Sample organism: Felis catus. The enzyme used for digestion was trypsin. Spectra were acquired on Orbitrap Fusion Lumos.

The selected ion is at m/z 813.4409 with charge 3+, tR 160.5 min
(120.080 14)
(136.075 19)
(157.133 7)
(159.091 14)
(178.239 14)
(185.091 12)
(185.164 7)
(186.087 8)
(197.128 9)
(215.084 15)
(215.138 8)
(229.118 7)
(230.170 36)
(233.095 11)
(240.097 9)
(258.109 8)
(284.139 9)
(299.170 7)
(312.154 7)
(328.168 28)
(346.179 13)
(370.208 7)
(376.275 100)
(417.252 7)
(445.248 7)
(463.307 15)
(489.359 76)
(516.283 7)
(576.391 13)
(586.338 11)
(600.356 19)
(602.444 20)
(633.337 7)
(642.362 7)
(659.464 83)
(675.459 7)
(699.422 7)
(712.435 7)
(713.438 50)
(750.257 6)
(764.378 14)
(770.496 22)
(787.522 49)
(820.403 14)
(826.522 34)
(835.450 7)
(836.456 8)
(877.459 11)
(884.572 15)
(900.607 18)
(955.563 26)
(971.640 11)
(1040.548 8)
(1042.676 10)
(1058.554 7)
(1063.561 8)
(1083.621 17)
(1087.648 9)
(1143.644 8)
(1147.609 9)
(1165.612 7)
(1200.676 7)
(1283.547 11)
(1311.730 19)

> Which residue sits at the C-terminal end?
Lysine [K].

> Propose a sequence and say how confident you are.
MTLVASEDYGDTLAAIQGLLK(+229.16)
Certainty: 0.99
Also possible: none in contention

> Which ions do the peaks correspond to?
376.275 = y1 +K(+229.16); 489.359 = y2 +L; 602.444 = y3 +L; 659.464 = y4 +G; 787.522 = y5 +Q; 900.607 = y6 +I; 971.640 = y7 +A; 1042.676 = y8 +A; 233.095 = b2 +MT; 346.179 = b3 +L; 445.248 = b4 +V; 516.283 = b5 +A; 1283.547 = b12; 770.496 = y5-NH3; 215.084 = b2-H2O; 328.168 = b3-H2O; 417.252 = a4; 186.087 = internal-QG; 197.128 = internal-TL-H2O; 215.138 = internal-TL; 299.170 = internal-IQG; 370.208 = internal-AIQG; 136.075 = immonium Y; 230.170 = cleaved tag

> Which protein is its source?
Spectrin alpha, non-erythrocytic 1 (SPTAN1, A0ABI8AFI9), residues 1895 to 1915.

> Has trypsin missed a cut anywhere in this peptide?
Zero missed sites.

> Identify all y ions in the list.
y1, y2, y3, y4, y5, y6, y7 and y8.